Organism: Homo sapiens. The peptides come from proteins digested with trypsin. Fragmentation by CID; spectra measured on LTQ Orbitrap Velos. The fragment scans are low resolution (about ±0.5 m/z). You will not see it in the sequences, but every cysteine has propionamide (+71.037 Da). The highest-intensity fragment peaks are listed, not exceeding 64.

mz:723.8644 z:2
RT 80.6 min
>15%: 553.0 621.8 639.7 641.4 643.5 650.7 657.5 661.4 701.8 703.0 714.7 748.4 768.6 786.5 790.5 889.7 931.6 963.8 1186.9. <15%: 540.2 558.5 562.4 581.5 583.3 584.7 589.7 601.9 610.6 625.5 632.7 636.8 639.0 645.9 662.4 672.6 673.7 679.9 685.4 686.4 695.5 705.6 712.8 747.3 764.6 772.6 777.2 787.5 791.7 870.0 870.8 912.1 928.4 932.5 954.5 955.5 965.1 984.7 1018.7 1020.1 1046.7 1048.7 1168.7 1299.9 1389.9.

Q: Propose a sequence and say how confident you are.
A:
  TITLEVEPSDTIE: 0.99

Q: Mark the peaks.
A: 558.5: b5; 657.5: b6; 661.4: y6; 662.4: y6 M+1; 768.6: b7-18; 786.5: b7; 787.5: b7 M+1; 790.5: y7; 1018.7: y9; 1168.7: b11-18; 1299.9: b12

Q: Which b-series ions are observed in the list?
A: b5, b6, b7 and b12.

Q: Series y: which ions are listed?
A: y6, y7 and y9.

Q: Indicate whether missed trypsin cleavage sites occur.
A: No missed cleavages.